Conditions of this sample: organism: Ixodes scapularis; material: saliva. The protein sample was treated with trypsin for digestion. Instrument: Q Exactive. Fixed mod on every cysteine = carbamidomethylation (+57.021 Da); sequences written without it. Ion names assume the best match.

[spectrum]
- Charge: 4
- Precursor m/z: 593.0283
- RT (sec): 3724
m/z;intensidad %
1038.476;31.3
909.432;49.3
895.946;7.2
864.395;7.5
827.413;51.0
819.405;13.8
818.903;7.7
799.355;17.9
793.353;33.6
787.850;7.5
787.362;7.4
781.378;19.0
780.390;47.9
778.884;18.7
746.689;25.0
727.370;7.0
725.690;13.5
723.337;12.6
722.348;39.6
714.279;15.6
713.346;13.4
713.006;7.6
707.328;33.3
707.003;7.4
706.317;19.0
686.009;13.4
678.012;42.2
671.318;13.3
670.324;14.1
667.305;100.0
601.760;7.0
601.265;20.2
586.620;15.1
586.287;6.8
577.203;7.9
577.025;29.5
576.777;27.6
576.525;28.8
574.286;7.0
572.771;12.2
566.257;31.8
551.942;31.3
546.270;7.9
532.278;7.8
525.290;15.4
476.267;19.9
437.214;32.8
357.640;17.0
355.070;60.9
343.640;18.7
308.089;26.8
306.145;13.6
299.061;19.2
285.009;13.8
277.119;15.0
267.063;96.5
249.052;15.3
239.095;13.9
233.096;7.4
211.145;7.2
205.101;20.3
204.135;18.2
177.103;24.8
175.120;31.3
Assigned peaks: y1 +R (175.12), y3 +FD (437.21), y4 +E (566.26), y5 +T (667.31), y6 +L (780.39), y7 +E (909.43), y8 +E (1038.48), y11^2 +YNK (722.35), y12^2 +L (778.88), y13^2 +P (827.41), y13^3 (551.94), y14^2 +H (895.95), y16^3 +AM(+15.99) (670.32), y17^3 +Q (713.01), y18^3 +T (746.69), b2 +MT (233.10), y13-NH3^2 (818.90), a2 (205.10), precursor-CH4SO^4 (577.03), y17^3 isotope (713.35), y13-NH3^2 isotope (819.41)
Leading candidate: MTQAM(+15.99)HPLYNKEELTEFDR - good, 95%
PTMs: oxidation on M5 | Elemental formula: C102H157N27O34S2 | Matched intensity: 43% | Precursor neutral mass: 2368.084 Da | Specificity: one end was not made by the enzyme | Order not shown by the fragments: A4-M5, Y9-K11, F17-D18